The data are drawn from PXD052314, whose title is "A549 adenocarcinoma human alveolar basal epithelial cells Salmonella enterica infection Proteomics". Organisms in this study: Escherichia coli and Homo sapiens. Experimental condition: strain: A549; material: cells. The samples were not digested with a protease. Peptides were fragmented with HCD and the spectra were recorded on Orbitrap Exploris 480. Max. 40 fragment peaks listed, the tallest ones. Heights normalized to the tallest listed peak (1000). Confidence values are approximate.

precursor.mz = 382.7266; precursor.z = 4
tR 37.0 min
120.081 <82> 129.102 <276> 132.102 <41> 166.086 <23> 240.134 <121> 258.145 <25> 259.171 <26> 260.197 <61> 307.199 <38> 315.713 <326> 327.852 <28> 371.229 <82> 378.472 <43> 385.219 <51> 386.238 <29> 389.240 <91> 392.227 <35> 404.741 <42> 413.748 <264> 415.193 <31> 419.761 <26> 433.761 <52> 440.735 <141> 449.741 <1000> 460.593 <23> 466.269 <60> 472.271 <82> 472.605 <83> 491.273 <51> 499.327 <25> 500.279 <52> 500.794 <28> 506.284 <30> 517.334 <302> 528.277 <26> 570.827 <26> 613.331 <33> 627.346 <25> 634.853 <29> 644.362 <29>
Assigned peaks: b7(2+) 449.741, y5(2+) 315.713, y4 517.334, b7-H2O(2+) 440.735, internal KE-H2O 240.134, y3 389.240, y3-H2O 371.229, y2 260.197, b11(3+) 466.269, a4 500.279, internal RDI 385.219, precursor-NH3(4+) 378.472, y1 132.102, y5-NH3(2+) 307.199, b6(2+) 392.227, b3 415.193, b8(2+) 506.284, b10(2+) 634.853, internal KEK 386.238, y4(2+) 259.171, b4 528.277, b5 627.346, internal KE 258.145, y4-H2O 499.327
Possible peptides: {"EREIVRDIKEKL": "confident, 99%"}
Molecular formula: C66H118N20O21
Theoretical neutral mass: 1526.8780 Da
Cleavages seen: 9 of 11
Order not shown by the fragments: E1-E3